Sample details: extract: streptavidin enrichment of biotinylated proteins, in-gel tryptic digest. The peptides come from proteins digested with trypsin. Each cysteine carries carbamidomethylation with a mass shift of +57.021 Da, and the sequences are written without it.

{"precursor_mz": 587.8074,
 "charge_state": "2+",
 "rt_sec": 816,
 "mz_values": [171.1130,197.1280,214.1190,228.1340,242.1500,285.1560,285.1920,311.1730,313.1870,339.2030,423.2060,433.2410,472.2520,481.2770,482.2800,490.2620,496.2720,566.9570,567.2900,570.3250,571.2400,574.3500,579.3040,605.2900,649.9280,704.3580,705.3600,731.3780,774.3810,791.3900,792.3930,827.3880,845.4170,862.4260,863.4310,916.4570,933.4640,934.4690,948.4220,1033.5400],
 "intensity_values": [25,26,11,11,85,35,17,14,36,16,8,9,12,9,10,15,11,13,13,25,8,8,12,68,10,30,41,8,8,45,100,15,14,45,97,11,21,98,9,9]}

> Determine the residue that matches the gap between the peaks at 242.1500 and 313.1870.
Measured gap 71.0370 versus residue mass 71.0371: a match to alanine (A).

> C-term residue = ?
Lysine, i.e. K.

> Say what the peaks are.
y4 433.2410; y5 490.2620; y6 605.2900; y7 704.3580; y8 791.3900; y9 862.4260; y10 933.4640; b3 242.1500; b4 313.1870; b7 570.3250; y5-H2O 472.2520; y9-NH3++ 423.2060; a4 285.1920

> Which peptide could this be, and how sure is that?
AAVAASVN[+0.9840]GTQGK (0.99)